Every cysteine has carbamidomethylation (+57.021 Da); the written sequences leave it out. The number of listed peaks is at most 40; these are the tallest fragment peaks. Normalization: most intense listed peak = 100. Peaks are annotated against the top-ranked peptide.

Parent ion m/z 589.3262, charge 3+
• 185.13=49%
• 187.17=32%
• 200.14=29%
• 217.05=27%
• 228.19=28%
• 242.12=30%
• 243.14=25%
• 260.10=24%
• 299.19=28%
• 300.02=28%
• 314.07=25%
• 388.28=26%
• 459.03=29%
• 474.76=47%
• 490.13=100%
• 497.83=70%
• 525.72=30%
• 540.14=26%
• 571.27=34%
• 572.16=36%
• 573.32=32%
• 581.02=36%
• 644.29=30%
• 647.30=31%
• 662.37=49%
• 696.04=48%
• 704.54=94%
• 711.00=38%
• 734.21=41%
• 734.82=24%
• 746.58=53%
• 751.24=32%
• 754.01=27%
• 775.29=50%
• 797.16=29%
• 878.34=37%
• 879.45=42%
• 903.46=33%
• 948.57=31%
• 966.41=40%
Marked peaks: 200.14 -> a2 | 228.19 -> b2 | 260.10 -> y2 | 647.30 -> b11^2 | 704.54 -> y6 | 754.01 -> b13^2
Match: RAFDRFGVITEVDIK
Est. probability: 90%
Molecular formula: C80H128N22O23
Error: +2.5 ppm
Matched intensity: 15%
Cleavages seen: 4 of 14
Source protein: RNA-binding protein 15 (Rbm15, Q0VBL3)
Organism: Mus musculus
Observed mass: 1764.957 Da

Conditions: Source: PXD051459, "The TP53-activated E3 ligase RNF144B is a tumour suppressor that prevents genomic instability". The specimen is from Mus musculus. Experimental condition: material: oncogene-expressing (E1A, HRas G12V) mouse embryonic fibroblasts; genotype: Rnf144b knockdown (shRNA); medium: DMEM with 10% FBS. For digestion, trypsin was used. Precursors were fragmented using HCD; instrument: Orbitrap Eclipse. Fragment masses are of low resolution, good to about 0.5 m/z.